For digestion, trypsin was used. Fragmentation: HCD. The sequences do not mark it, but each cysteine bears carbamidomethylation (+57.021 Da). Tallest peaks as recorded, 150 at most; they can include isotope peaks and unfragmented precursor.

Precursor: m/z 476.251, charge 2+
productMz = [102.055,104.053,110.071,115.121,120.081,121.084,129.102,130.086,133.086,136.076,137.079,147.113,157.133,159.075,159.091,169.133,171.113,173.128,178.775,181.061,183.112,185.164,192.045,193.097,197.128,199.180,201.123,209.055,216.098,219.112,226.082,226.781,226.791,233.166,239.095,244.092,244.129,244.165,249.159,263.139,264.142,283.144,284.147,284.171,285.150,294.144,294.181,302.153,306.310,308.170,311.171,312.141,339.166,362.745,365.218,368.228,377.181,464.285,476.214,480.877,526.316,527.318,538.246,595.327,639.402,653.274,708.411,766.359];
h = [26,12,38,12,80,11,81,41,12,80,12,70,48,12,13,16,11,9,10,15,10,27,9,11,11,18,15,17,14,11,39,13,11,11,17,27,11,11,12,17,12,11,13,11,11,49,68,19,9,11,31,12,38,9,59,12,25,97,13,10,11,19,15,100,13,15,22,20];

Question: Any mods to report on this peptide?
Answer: No, none.

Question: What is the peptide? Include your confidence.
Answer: ENIMVAFK - 0.99

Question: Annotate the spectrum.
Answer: a1 = 102.055, M immonium = 104.053, F immonium = 120.081, F immonium isotope = 121.084, y1-H2O = 129.102, y1-NH3 = 130.086, y1 = 147.113, internal VA = 171.113, a2 = 216.098, internal AF = 219.112, b2-H2O = 226.082, b2 = 244.092, y2 = 294.181, internal MVA = 302.153, b3-H2O = 339.166, y3 = 365.218, y4 = 464.285, y5 = 595.327, y6 = 708.411

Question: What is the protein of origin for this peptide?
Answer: Aquaporin-4 (AQP4, P55087), residues 20 to 27.